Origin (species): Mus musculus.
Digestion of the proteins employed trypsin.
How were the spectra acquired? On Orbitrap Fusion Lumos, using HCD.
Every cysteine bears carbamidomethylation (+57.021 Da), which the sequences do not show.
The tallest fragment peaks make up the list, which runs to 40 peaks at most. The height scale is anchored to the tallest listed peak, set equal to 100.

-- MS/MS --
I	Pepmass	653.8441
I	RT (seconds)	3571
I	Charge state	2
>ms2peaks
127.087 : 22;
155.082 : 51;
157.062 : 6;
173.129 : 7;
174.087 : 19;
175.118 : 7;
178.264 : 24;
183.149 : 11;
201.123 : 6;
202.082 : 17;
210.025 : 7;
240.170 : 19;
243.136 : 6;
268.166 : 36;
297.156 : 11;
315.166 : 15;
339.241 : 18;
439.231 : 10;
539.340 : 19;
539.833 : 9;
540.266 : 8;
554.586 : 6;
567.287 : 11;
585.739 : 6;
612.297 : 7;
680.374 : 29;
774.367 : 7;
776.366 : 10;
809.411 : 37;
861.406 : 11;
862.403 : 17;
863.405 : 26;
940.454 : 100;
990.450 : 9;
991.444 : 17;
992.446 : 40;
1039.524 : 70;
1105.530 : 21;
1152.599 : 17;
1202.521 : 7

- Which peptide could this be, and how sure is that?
  GPIVMELQTYR
Probability correct: 99%
Could also be: none

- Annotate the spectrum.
  - a2, 127.09
- b2, 155.08
- y1, 175.12
- a3, 240.17
- int. EL, 243.14
- b3, 268.17
- y3, 439.23
- y4, 567.29
- y5, 680.37
- y6, 809.41
- y7, 940.45
- y8, 1039.52
- y9, 1152.60